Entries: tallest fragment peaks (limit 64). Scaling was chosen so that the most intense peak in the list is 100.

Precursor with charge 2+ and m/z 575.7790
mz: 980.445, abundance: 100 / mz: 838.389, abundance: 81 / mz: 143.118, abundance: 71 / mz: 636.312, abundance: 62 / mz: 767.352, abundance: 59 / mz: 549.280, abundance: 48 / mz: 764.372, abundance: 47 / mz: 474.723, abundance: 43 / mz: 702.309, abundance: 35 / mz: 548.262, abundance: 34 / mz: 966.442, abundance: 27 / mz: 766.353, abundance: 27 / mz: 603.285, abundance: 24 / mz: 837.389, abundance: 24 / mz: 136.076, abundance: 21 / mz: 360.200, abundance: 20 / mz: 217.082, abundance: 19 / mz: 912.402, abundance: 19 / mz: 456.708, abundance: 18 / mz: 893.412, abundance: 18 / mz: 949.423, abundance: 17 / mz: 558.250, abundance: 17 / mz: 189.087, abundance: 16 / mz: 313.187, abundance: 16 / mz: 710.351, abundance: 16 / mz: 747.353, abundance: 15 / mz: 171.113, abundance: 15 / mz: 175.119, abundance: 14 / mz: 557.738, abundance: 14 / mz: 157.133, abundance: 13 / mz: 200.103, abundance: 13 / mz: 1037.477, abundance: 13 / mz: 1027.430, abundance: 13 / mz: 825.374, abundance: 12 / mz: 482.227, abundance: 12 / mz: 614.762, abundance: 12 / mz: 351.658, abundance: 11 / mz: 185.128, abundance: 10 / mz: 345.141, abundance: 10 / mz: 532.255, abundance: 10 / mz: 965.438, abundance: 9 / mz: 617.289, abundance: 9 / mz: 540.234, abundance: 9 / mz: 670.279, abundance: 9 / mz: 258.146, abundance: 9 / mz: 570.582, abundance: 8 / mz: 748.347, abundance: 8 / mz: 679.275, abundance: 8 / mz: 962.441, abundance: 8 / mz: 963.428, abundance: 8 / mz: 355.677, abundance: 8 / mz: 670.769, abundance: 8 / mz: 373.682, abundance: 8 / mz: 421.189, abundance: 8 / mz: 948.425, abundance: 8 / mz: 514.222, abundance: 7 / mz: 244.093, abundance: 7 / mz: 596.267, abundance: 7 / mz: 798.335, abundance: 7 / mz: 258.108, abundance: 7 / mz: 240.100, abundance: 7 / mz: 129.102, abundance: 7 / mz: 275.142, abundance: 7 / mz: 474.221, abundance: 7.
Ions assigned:
* 136.076 = Y immonium
* 143.118 = a2
* 171.113 = b2
* 175.119 = y1
* 258.146 = b3
* 345.141 = int(SEQ)
* 373.682 = y6-H2O++
* 532.255 = y4-NH3
* 549.280 = y4
* 636.312 = y5
* 764.372 = y6
* 893.412 = y7
* 962.441 = y8-H2O
* 963.428 = y8-NH3
* 980.445 = y8
Peptide call: AVSEQSPNYR (prob. 99%)
Modified residues: none; Molecular formula: C48H75N15O18; Theoretical neutral mass: 1149.5415 Da; Explained intensity: 36%; Species: Mycobacterium tuberculosis; Precursor neutral mass: 1149.543 Da; Stretches of unproven order: A1-V2, P7-Y9
Probable co-eluting peptide: LAQAYQDGGAR (2+, m/z 575.29): b2 185.128, b3 313.187, y4 360.200, y6 603.285, y7 766.353, y8 837.389

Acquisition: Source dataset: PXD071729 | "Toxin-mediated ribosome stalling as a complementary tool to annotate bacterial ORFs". The biological material was derived from Mycobacterium tuberculosis H37Rv. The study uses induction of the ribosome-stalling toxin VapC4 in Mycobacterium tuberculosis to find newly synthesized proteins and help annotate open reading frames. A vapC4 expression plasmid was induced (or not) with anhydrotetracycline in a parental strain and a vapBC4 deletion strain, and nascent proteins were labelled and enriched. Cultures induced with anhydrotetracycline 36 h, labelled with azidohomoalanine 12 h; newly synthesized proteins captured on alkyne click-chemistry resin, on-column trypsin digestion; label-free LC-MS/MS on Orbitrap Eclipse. The protease used was trypsin. The instrument in this experiment was Orbitrap Eclipse.